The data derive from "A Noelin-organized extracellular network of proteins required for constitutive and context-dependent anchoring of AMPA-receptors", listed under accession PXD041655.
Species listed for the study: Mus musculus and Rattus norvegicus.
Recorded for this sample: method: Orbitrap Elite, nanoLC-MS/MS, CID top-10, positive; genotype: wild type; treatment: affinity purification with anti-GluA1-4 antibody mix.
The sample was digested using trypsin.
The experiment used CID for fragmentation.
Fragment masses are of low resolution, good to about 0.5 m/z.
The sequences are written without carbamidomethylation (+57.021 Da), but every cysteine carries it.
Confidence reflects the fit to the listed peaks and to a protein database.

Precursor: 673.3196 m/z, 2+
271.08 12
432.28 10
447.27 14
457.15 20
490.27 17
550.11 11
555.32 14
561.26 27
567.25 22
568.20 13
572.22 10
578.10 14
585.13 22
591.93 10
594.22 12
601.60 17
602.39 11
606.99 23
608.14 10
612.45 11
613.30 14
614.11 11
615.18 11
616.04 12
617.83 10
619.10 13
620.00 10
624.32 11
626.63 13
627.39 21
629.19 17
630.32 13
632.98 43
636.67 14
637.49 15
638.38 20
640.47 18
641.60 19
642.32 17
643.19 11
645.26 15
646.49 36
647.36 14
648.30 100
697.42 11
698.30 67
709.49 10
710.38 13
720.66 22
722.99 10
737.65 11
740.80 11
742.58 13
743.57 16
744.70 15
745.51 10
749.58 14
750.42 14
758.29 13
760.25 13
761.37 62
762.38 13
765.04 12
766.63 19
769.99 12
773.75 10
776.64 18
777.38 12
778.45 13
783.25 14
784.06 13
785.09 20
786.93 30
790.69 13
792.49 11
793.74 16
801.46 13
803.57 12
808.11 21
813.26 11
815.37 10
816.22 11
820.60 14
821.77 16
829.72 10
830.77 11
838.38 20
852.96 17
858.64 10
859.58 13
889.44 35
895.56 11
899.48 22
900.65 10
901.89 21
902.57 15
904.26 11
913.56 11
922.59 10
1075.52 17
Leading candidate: (fo)-NQWQLSADDLK
Confidence in the match: 0.90
Elemental formula: C58H88N16O21; Calculated monoisotopic mass: 1344.6310 Da; Mass error: -4.7 ppm; Species: Mus musculus
Ion assignments:
  271.08 b(2)
  457.15 b(3)
  490.27 y(4)
  561.26 y(5)
  567.25 b(4)-H2O
  585.13 b(4)
  648.30 y(6)
  698.30 b(5)
  761.37 y(7)
  762.38 y(7) isotope
  838.38 b(7)-H2O
  889.44 y(8)
  1075.52 y(9)